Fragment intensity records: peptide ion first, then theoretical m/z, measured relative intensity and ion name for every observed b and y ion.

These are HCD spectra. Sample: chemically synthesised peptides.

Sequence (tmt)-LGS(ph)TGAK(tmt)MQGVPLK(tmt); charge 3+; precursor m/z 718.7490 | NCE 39
  293.7099: 3 <y3++>
  343.2543: 20 <b1>
  376.2757: 42 <y1>
  400.2757: 12 <b2>
  489.3598: 6 <y2>
  577.3228: 4 <b7++>
  586.4125: 100 <y3>
  642.8430: 1 <b8++>
  679.9333: 4 <y8++>
  706.8723: 3 <b9++>
  715.4519: 4 <y9++>
  742.5024: 11 <y5>
  743.9626: 4 <y10++>
  784.9172: 4 <b11++>
  794.4865: 7 <y11++>
  870.5610: 5 <y6>
  1001.6015: 4 <y7>

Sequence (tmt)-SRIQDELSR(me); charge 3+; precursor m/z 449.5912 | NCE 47
  189.1346: 100 <y1>
  237.1553: 27 <b2++>
  276.1666: 41 <y2>
  293.6974: 2 <b3++>
  317.2022: 28 <b1>
  357.7266: 9 <b4++>
  389.2507: 39 <y3>
  415.2401: 67 <b5++>
  473.3033: 4 <b2>
  479.7614: 14 <b6++>
  518.2933: 43 <y4>
  586.3874: 13 <b3>
  633.3203: 30 <y5>
  761.3788: 13 <y6>
  829.4730: 6 <b5>
  874.4629: 8 <y7>
  958.5155: 3 <b6>

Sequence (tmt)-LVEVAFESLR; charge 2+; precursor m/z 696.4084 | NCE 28
  175.1190: 57 <y1>
  288.2030: 3 <y2>
  343.2543: 81 <b1>
  375.2350: 100 <y3>
  442.3227: 40 <b2>
  504.2776: 5 <y4>
  571.3653: 54 <b3>
  651.3461: 9 <y5>
  670.4337: 37 <b4>
  722.3832: 23 <y6>
  741.4708: 45 <b5>
  821.4516: 39 <y7>
  888.5392: 22 <b6>
  950.4942: 31 <y8>
  1017.5818: 53 <b7>
  1049.5626: 59 <y9>
  1104.6139: 21 <b8>
  1217.6979: 12 <b9>

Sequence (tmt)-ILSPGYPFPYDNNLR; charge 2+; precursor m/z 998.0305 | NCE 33
  175.1190: 18 <y1>
  288.2030: 5 <y2>
  343.2543: 100 <b1>
  402.2459: 3 <y3>
  446.2196: 1 <y7++>
  456.3383: 79 <b2>
  516.2889: 76 <y4>
  543.3704: 92 <b3>
  631.3158: 3 <y5>
  697.4446: 12 <b5>
  726.8489: 1 <y12++>
  794.3792: 1 <y6>
  860.5079: 25 <b6>
  891.4319: 13 <y7>
  957.5607: 1 <b7>
  1038.5004: 2 <y8>
  1104.6292: 9 <b8>
  1135.5531: 22 <y9>
  1298.6165: 2 <y10>
  1355.6378: 3 <y11>
  1452.6907: 18 <y12>
  1479.7721: 3 <b11>
  1539.7227: 7 <y13>
  1652.8068: 6 <y14>

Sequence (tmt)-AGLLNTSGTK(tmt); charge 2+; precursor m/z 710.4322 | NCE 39
  301.2073: 52 <b1>
  358.2288: 69 <b2>
  376.2757: 51 <y1>
  471.3128: 100 <b3>
  477.3234: 18 <y2>
  534.3448: 39 <y3>
  584.3969: 47 <b4>
  621.3769: 43 <y4>
  698.4398: 40 <b5>
  722.4246: 34 <y5>
  799.4875: 15 <b6>
  836.4675: 41 <y6>
  886.5195: 11 <b7>
  943.5410: 8 <b8>
  949.5516: 26 <y7>
  1044.5887: 7 <b9>
  1062.6356: 11 <y8>
  1119.6571: 21 <y9>

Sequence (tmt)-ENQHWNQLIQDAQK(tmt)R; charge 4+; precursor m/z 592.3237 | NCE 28
  175.1190: 13 <y1>
  359.2128: 4 <b1>
  366.2399: 63 <y4++>
  369.6902: 35 <b4++>
  423.7534: 2 <y5++>
  462.7299: 17 <b5++>
  473.2557: 11 <b2>
  487.7827: 10 <y6++>
  519.7513: 23 <b6++>
  543.6405: 1 <y11+++>
  544.3247: 28 <y7++>
  583.7806: 27 <b7++>
  589.3268: 5 <y12+++>
  600.8668: 34 <y8++>
  601.3143: 58 <b3>
  640.3227: 11 <b8++>
  664.8960: 34 <y9++>
  696.8647: 5 <b9++>
  721.9175: 100 <y10++>
  731.4725: 4 <y4>
  738.3732: 49 <b4>
  814.9572: 53 <y11++>
  818.4075: 7 <b11++>
  846.4995: 3 <y5>
  883.4866: 3 <y12++>
  924.4525: 3 <b5>
  974.5580: 6 <y6>
  1038.4955: 1 <b6>
  1087.6421: 4 <y7>
  1200.7262: 2 <y8>

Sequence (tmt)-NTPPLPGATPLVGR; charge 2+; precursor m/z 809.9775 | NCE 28
  175.1190: 11 <y1>
  232.1404: 4 <y2>
  344.2131: 40 <b1>
  445.2608: 100 <b2>
  541.3456: 10 <y5>
  587.8508: 48 <y12++>
  638.3746: 2 <y13++>
  642.3933: 3 <y6>
  752.4504: 29 <b5>
  770.4519: 3 <y8>
  867.5047: 36 <y9>
  906.5247: 2 <b7>
  977.5618: 4 <b8>
  980.5887: 2 <y10>
  1077.6415: 13 <y11>
  1174.6942: 62 <y12>
  1275.7419: 8 <y13>
  1288.7462: 2 <b11>

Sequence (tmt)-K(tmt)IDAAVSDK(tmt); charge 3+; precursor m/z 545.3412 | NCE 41
  294.2177: 12 <b1++>
  350.7597: 5 <b2++>
  376.2757: 45 <y1>
  408.2732: 100 <b3++>
  443.7917: 24 <b4++>
  479.3103: 33 <b5++>
  491.3027: 9 <y2>
  528.8445: 9 <b6++>
  572.3605: 3 <b7++>
  578.3347: 31 <y3>
  587.4281: 8 <b1>
  629.8740: 8 <b8++>
  677.4031: 13 <y4>
  748.4402: 6 <y5>
  815.5391: 11 <b3>
  819.4774: 18 <y6>
  886.5762: 6 <b4>
  934.5043: 9 <y7>
  957.6133: 9 <b5>
  1047.5884: 6 <y8>
  1056.6818: 3 <b6>
  1258.7407: 2 <b8>

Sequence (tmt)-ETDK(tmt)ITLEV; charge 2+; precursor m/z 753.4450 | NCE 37
  118.0863: 1 <y1>
  247.1288: 1 <y2>
  359.2128: 31 <b1>
  360.2129: 3 <y3>
  460.2605: 8 <b2>
  466.7763: 42 <b4++>
  523.3184: 46 <b5++>
  523.8184: 15 <y7++>
  573.8422: 100 <b6++>
  574.3447: 35 <y5>
  575.2874: 71 <b3>
  630.3842: 56 <b7++>
  694.9055: 89 <b8++>
  931.6025: 29 <y6>
  1045.6294: 5 <b5>
  1046.6295: 5 <y7>
  1146.6770: 4 <b6>
  1147.6771: 13 <y8>

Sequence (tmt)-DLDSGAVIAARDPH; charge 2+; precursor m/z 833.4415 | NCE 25
  156.0768: 4 <y1>
  253.1295: 23 <y2>
  345.1971: 10 <b1>
  368.1565: 1 <y3>
  458.2812: 4 <b2>
  573.3082: 27 <b3>
  595.2947: 2 <y5>
  649.8669: 4 <b11++>
  660.3402: 2 <b4>
  666.3318: 3 <y6>
  707.3804: 100 <b12++>
  717.3616: 2 <b5>
  755.9068: 4 <b13++>
  779.4158: 4 <y7>
  788.3987: 3 <b6>
  878.4843: 3 <y8>
  887.4672: 5 <b7>
  949.5214: 1 <y9>
  1000.5513: 3 <b8>
  1006.5428: 2 <y10>
  1071.5884: 2 <b9>
  1093.5748: 17 <y11>
  1142.6255: 2 <b10>
  1208.6018: 2 <y12>
  1321.6859: 5 <y13>
  1413.7535: 10 <b12>

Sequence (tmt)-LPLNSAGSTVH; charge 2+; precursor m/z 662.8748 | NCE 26
  156.0768: 100 <y1>
  255.1452: 17 <y2>
  343.2543: 41 <b1>
  356.1928: 5 <y3>
  443.2249: 2 <y4>
  491.7513: 2 <y10++>
  500.2463: 6 <y5>
  553.3911: 2 <b3>
  571.2834: 3 <y6>
  658.3155: 3 <y7>
  667.4340: 6 <b4>
  754.4661: 5 <b5>
  772.3584: 2 <y8>
  825.5032: 8 <b6>
  882.5247: 7 <b7>
  969.5566: 8 <b8>
  982.4952: 24 <y10>
  1070.6044: 21 <b9>
  1169.6727: 56 <b10>

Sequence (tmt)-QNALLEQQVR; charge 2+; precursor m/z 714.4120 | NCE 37
  175.1190: 76 <y1>
  274.1874: 11 <y2>
  358.2288: 63 <b1>
  402.2459: 9 <y3>
  472.2717: 40 <b2>
  530.3045: 62 <y4>
  543.3088: 65 <b3>
  656.3929: 100 <b4>
  659.3471: 17 <y5>
  769.4769: 65 <b5>
  772.4312: 26 <y6>
  885.5153: 23 <y7>
  898.5195: 54 <b6>
  956.5524: 48 <y8>
  1026.5781: 26 <b7>
  1070.5953: 51 <y9>
  1154.6367: 14 <b8>